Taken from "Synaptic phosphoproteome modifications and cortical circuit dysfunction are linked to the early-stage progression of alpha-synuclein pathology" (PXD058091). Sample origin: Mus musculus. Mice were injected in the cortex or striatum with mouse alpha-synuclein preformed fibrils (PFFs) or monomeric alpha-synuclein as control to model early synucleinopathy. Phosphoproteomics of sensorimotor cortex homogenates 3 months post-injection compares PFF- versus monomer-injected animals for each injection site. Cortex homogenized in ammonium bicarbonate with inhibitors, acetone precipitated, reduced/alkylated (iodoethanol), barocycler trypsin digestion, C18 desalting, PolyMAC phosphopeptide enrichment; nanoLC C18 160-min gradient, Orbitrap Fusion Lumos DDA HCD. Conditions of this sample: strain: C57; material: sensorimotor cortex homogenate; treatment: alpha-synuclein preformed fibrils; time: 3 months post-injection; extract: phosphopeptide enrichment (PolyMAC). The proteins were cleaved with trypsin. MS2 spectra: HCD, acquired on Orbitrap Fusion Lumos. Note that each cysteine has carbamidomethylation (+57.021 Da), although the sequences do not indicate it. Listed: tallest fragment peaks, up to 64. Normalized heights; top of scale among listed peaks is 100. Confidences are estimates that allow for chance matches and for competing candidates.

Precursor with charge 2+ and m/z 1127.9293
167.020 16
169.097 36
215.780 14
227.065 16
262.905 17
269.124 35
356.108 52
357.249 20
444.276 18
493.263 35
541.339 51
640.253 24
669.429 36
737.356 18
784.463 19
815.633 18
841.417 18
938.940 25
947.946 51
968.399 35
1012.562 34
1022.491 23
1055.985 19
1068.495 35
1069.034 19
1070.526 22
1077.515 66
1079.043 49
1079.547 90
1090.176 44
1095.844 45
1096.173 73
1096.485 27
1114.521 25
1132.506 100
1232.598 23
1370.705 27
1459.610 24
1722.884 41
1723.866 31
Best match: [Gln->pyro-Glu]-QDEMDES[Phospho]DDDLDDKPSPIK, probability 90%
Calculated monoisotopic mass: 2253.8508 Da
Mass error: -3.0 ppm
Bond coverage: 8 of 18
Protein: Arf-GAP with SH3 domain, ANK repeat and PH domain-containing protein 1 (Asap1, Q9QWY8)
Position in protein: 726-744
Taxon: Mus musculus
Assigned peaks: 356.108 b3, 541.339 y5, 669.429 y6, 1012.562 y9, 357.249 y3, 784.463 y7, 444.276 y4, 227.065 b2